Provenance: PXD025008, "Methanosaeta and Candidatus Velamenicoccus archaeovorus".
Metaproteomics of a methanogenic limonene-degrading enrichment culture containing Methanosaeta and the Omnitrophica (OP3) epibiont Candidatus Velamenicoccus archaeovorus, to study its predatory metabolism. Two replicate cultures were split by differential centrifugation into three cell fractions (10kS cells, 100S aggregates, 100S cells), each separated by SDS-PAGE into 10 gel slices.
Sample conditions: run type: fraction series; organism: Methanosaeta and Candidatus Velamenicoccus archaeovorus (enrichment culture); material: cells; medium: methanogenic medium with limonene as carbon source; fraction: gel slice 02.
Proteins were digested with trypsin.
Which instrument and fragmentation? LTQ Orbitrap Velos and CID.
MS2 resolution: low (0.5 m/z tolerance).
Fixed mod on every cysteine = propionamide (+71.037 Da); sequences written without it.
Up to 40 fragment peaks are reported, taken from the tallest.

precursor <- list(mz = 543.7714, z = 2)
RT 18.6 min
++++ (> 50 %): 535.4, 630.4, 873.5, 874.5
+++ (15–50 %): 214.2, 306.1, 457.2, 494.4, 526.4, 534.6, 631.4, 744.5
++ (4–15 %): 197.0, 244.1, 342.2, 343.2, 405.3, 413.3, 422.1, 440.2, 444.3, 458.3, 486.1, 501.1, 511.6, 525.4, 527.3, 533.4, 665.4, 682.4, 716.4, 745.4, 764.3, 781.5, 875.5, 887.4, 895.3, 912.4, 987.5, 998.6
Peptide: VNENPQVMR
Certainty: confident, 99%
Chemical formula: C44H75N15O15S | Calculated mass: 1085.5288 Da | Mass error: -0.5 ppm | Bonds covered: 8 of 8 | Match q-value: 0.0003 | Neutral mass: 1085.528 Da | Stretches of unproven order: none
Interpreted peaks:
197.0: b2-NH3
214.2: b2
306.1: y2
343.2: b3
405.3: y3
440.2: b4-NH3
457.2: b4
458.3: b4 isotope
494.4: y8 2+
533.4: y4
534.6: p-H2O 2+
630.4: y5
631.4: y5 isotope
665.4: b6-NH3
682.4: b6
744.5: y6
745.4: y6 isotope
764.3: b7-NH3
781.5: b7
873.5: y7
895.3: b8-NH3
912.4: b8
987.5: y8